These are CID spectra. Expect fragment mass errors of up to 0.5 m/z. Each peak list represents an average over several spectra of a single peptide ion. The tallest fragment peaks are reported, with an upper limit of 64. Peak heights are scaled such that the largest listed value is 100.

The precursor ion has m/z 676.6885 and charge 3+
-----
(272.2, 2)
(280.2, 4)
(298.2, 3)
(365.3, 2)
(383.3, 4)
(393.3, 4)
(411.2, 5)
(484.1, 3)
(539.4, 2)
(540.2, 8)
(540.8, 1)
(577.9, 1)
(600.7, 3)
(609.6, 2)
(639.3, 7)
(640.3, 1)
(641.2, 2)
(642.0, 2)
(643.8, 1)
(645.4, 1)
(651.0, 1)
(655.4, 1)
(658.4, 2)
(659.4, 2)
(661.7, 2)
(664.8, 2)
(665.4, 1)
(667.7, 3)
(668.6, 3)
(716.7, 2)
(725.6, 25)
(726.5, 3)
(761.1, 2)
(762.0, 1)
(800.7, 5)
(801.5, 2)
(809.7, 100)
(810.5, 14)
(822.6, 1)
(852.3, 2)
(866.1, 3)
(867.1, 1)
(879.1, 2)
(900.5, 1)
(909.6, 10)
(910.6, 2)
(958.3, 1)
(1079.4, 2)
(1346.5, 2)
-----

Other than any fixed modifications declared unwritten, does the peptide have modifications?
No modifications to list.

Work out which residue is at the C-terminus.
R, arginine.

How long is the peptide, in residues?
A total of 19 residues.

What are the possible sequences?
LPSIPAPGTDNINESHIPR (99%)

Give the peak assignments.
y(15) 2+: 809.7
y(13) 2+: 725.6
y(17) 2+: 909.6
b(4): 411.2
a(4): 383.3
b(3)-H2O: 280.2
b(3): 298.2
y(13) 3+: 484.1
y(16) 2+: 866.1

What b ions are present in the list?
b3 and b4.

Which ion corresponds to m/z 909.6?
That's y(17) 2+ at m/z 909.6, in other words the last 17 residues (SIPAPGTDNINESHIPR), charge 2+.

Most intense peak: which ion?
m/z 809.7, ion y(15) 2+, the last 15 residues (PAPGTDNINESHIPR), charge 2+.